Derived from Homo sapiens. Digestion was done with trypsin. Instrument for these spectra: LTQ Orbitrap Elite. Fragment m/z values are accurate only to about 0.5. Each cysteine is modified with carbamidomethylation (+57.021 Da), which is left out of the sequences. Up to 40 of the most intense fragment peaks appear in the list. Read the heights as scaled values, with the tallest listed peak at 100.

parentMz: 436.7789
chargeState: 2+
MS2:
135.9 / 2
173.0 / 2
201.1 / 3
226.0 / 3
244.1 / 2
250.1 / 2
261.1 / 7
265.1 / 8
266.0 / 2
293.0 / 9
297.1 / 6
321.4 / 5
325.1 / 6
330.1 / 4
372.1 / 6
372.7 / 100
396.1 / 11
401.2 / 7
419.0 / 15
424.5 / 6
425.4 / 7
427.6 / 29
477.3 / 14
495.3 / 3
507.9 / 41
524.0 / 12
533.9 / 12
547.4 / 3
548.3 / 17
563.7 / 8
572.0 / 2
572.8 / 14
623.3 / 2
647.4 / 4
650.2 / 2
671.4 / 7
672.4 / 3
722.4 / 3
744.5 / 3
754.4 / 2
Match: AGPVAVQVK[Label:2H(4)] - near certain, 99%
Mods: a SILAC label on K9; Formula: C39H65[2H]4N11O11; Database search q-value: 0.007; Measured neutral mass: 871.543 Da; Stretches of unproven order: none
Assignments: {"y7(2+)": 372.7, "p-H2O(2+)": 427.6, "y5": 548.3, "y4": 477.3, "b5": 396.1, "y8(2+)": 401.2, "b4": 325.1, "a4": 297.1, "y6": 647.4, "b8": 722.4, "b6": 495.3, "y7": 744.5, "b3": 226.0, "b7": 623.3, "y2": 250.1}